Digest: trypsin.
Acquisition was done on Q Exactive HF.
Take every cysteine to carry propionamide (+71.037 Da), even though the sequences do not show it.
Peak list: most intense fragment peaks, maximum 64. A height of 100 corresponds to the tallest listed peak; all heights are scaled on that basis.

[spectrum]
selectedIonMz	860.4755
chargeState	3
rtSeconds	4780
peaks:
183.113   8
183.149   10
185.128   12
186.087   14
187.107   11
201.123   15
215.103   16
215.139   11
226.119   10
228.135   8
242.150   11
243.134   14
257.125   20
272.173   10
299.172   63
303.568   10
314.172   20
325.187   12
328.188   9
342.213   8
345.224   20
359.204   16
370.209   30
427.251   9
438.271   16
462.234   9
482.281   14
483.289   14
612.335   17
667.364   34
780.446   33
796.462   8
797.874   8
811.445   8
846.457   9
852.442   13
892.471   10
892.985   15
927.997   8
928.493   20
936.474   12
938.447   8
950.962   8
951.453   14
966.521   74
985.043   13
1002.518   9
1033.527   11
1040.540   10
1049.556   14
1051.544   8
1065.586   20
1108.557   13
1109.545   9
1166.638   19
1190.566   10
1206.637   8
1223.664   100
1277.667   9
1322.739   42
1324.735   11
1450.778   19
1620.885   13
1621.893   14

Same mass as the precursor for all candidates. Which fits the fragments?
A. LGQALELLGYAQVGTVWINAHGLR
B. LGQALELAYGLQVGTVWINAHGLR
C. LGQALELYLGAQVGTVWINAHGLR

Answer: B (LGQALELAYGLQVGTVWINAHGLR).

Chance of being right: 0.99
Identified fragments:
345.224,y3
482.281,y4
667.364,y6
780.446,y7
966.521,y8
1065.586,y9
1166.638,y10
1223.664,y11
1322.739,y12
1450.778,y13
1620.885,y15
892.471,y16^2
927.997,y17^2
299.172,b3
370.209,b4
483.289,b5
612.335,b6
796.462,b8
1206.637,y11-NH3
1040.540,y19-NH3^2
342.213,a4
183.113,internal TV-H2O
185.128,internal AL
186.087,internal GQ
201.123,internal TV
215.139,internal LE-CO
228.135,internal QV
242.150,internal LQ
243.134,internal LE
257.125,internal GQA
314.172,internal ALE
427.251,internal ALEL
462.234,internal YGLQ
1621.893,y15+i